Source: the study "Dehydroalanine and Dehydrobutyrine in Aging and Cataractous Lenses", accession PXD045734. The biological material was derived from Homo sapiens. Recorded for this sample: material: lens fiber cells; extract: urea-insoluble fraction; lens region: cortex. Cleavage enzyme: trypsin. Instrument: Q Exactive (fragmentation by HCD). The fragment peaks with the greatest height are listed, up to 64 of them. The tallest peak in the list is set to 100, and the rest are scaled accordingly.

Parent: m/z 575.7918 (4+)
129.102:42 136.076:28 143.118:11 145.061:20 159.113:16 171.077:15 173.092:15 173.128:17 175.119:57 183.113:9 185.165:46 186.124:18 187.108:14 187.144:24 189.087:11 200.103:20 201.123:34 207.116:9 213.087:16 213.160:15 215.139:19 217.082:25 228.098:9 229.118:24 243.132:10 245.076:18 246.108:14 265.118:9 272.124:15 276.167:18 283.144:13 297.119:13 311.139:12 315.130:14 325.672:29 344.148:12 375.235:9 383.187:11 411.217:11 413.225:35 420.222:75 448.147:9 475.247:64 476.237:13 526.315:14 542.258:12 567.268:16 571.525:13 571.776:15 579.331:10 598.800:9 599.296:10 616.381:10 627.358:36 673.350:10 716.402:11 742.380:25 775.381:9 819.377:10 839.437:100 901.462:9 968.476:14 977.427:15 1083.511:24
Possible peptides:
#1 SGTSVGKVTATDLDEPDTLHTR (confidence 0.99)
PTMs: none
Backbone bonds with an ion: 12 of 21
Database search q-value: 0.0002
Observed mass: 2299.138 Da
Peak labels:
b2: 145.061
internal SV-CO: 159.113
internal TS-H2O: 171.077
internal TA: 173.092
internal VT-CO: 173.128
y1: 175.119
internal VT-H2O: 183.113
internal GK: 186.124
internal SV: 187.108
internal TL-CO: 187.144
internal TS: 189.087
internal VT: 201.123
y3++: 207.116
internal PD: 213.087
internal TL: 215.139
internal TD: 217.082
b3-H2O: 228.098
internal DL: 229.118
internal DE: 245.076
b3: 246.108
y2: 276.167
b4-H2O: 315.130
internal DLD: 344.148
y7-H2O++: 411.217
y3: 413.225
y7++: 420.222
y4: 526.315
y9++: 542.258
y10++: 598.800
y10++ 13C: 599.296
y5: 627.358
y6: 742.380
y7: 839.437
y8: 968.476
y9: 1083.511